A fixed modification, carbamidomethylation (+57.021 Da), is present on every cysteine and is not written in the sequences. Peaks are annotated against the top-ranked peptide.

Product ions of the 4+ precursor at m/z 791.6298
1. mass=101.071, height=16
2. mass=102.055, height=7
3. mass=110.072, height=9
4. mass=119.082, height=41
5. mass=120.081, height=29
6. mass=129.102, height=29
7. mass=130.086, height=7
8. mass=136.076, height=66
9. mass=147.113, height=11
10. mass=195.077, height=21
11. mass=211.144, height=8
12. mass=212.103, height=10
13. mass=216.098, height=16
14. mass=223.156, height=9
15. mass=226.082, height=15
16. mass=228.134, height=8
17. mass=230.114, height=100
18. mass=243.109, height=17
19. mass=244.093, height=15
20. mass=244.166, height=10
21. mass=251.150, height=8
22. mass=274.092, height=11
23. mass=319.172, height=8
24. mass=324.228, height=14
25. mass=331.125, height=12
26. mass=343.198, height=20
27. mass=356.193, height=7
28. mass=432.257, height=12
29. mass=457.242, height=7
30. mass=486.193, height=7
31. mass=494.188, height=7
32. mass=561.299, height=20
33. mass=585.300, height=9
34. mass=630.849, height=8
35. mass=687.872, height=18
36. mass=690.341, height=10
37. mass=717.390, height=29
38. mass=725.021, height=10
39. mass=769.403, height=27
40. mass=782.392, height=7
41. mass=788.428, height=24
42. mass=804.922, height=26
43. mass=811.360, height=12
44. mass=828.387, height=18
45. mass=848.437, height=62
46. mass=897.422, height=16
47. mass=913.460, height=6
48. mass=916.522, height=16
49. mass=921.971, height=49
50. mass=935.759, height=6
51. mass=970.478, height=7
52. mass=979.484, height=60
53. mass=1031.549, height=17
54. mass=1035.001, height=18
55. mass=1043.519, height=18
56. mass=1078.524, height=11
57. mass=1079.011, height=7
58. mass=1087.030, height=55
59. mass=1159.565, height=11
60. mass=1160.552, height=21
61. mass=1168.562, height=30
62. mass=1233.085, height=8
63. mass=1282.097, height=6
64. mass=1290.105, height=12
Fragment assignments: 101.071 -> immonium Q, 102.055 -> immonium E, 120.081 -> immonium F, 136.076 -> immonium Y, 212.103 -> b2-H2O+, 216.098 -> internal SQ, 226.082 -> internal NE-H2O, 228.134 -> internal LN, 230.114 -> b2+, 243.109 -> internal NQ, 244.093 -> internal NE, 319.172 -> y3+, 331.125 -> internal SQD, 343.198 -> b3+, 356.193 -> internal QLN, 432.257 -> y4+, 457.242 -> b4+, 486.193 -> internal NQNE, 494.188 -> internal NEYS, 561.299 -> y5+, 585.300 -> b5+, 630.849 -> y12++, 687.872 -> y13++, 717.390 -> y7+, 725.021 -> y20+++, 769.403 -> y14++, 788.428 -> y8+, 804.922 -> y15++, 811.360 -> b7-NH3+, 828.387 -> b7+, 848.437 -> y16++, 913.460 -> y17-NH3++, 916.522 -> y9+, 921.971 -> y17++, 970.478 -> y18-H2O++, 979.484 -> y18++, 1031.549 -> y10+, 1035.001 -> y19-NH3++, 1043.519 -> y19++, 1078.524 -> y20-NH3++, 1087.030 -> y20++, 1159.565 -> y21-H2O++, 1168.562 -> y21++, 1233.085 -> y22++, 1290.105 -> y23++
Suggested sequence: TQLNQNEYSQDFSAYNTKDKAGVELSGR
Reliability: 0.99
PTMs: none | Calculated monoisotopic mass: 3162.4854 Da | Mass error: +1.5 ppm | Matched intensity: 79% | Bonds covered: 22 of 27 | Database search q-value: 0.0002 | Observed mass: 3162.490 Da | Residues whose order the peaks leave open: T1-Q2, T17-K18, G22-V23, S26-R28

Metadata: Cleavage enzyme: trypsin. Note that the instrument was Q Exactive HF-X.